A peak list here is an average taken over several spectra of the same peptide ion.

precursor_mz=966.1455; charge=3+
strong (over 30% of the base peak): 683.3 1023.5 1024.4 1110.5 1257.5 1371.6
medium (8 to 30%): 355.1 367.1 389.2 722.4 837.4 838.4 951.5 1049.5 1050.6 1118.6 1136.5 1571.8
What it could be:
- VHSM(ox)VLPGLVSSTSIN(deam)FSGPGEMYTLR (0.90)
Chemical formula: C127H202N32O41S2 | Theoretical neutral mass: 2895.4147 Da | Intensity explained: 76% | Bond coverage: 6 of 26 | Residues the ladder does not order: V1-V10, S12-N16, G19-Y24, T25-R27
Identified fragments: 389.2: y3, 683.3: y5 or b6, 837.4: b8 or y15++, 1023.5: y9, 1024.4: y9 M+1, 1049.5: b10, 1050.6: b10 M+1, 1110.5: y10, 1118.6: b11-H2O, 1136.5: b11, 1257.5: y11

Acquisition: This sample is of Zea mays origin. MS2 fragmentation method: HCD. Fragment masses are of low resolution, good to about 0.5 m/z.